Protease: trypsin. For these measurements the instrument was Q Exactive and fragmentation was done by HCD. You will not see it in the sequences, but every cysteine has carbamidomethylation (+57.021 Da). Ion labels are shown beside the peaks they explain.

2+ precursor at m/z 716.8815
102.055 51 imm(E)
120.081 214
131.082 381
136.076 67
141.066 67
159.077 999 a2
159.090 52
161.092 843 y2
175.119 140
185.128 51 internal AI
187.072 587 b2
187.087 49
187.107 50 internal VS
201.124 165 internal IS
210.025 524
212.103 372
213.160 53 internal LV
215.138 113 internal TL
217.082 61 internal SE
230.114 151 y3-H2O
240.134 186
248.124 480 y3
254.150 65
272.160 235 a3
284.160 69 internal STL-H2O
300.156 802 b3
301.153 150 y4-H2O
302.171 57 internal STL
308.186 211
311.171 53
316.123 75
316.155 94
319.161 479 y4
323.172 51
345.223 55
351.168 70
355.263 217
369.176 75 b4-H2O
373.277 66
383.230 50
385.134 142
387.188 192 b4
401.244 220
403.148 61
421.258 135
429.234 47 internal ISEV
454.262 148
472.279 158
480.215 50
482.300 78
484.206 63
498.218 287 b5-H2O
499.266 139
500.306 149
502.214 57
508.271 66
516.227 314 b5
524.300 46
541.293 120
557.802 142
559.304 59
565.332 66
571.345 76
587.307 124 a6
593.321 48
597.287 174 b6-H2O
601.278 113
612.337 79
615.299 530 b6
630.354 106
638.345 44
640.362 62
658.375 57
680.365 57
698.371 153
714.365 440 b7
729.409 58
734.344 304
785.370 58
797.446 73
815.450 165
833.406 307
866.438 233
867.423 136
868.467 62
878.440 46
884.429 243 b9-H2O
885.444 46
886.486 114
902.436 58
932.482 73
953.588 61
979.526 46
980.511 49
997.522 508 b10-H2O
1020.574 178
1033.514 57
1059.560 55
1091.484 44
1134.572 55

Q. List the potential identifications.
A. DAISEVVSTLVASAA
Conf.: 99%